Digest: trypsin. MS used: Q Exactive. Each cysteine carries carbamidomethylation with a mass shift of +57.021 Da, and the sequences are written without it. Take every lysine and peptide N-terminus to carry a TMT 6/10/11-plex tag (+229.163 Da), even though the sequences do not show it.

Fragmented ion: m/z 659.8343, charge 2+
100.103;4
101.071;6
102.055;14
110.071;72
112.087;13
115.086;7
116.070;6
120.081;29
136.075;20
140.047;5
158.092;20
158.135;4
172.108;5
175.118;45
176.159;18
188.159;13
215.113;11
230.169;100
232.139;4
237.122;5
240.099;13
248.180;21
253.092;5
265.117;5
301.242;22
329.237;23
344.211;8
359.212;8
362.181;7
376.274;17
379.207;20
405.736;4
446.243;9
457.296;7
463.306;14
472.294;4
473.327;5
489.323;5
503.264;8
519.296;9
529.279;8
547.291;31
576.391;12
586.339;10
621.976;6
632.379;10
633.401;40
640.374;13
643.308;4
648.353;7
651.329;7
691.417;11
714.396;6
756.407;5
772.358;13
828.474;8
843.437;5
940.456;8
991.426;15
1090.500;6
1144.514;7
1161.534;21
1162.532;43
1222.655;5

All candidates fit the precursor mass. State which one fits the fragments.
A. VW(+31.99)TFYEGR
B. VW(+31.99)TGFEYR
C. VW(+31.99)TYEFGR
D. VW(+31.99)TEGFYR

Which one? C, VW(+31.99)TYEFGR. Number of matched b and y ions: 5 for A, 4 for B, 7 for C and 4 for D.

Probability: 90%
Peak annotations: 102.055 (imm. E), 112.087 (imm. R-17), 120.081 (imm. F), 136.075 (imm. Y), 158.092 (y1-17), 175.118 (y1), 215.113 (y2-17), 230.169 (cleaved tag), 232.139 (y2), 301.242 (a1), 329.237 (b1), 362.181 (y3-17), 379.207 (y3), 648.353 (b3), 772.358 (y6), 940.456 (b5)